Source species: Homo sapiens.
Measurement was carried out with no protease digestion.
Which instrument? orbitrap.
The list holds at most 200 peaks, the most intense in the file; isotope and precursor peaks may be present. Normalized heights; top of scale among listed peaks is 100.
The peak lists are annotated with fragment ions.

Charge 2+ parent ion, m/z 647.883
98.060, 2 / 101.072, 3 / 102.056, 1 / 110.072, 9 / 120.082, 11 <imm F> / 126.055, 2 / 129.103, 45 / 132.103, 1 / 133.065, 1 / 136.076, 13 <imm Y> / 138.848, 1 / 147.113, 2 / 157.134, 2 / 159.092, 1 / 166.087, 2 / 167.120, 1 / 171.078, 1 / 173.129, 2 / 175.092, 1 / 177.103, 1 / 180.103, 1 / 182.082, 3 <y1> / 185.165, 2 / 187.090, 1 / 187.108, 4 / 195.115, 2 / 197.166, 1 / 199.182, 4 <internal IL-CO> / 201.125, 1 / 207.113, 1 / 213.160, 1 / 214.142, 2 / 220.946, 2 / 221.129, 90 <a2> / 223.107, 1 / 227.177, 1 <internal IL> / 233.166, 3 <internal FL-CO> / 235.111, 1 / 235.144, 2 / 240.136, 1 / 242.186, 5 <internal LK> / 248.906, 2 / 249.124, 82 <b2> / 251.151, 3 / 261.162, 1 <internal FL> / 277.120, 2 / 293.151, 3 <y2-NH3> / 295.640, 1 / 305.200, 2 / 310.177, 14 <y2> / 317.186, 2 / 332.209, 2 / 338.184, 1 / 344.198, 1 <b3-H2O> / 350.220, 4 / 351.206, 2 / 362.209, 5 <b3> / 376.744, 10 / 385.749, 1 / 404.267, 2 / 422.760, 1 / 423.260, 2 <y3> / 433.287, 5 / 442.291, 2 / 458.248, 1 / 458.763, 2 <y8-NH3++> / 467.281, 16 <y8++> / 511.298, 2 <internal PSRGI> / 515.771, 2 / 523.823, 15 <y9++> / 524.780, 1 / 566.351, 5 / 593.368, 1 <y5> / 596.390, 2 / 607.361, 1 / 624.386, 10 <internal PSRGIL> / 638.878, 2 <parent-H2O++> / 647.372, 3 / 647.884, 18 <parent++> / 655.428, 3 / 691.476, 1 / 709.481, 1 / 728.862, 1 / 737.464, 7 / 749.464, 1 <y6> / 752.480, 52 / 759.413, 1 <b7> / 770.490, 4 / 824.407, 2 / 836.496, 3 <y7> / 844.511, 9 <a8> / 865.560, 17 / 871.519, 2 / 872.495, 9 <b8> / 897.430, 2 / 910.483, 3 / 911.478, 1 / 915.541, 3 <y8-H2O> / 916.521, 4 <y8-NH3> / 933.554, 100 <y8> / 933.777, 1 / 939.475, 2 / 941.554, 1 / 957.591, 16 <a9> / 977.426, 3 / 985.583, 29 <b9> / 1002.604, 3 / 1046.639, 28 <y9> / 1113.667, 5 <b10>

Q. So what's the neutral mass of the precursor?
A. Multiplying (m/z − 1.00728) by 2 gives a neutral mass of 1293.751 Da.

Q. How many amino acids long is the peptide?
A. It has 11 residues.

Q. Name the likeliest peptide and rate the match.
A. TFLPSRGILKY, 99%

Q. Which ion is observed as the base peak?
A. The m/z 933.554 peak is y8, meaning the last 8 residues (PSRGILKY), charge 1+.

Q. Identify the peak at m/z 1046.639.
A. m/z 1046.639, ion y9, the last 9 residues (LPSRGILKY), charge 1+.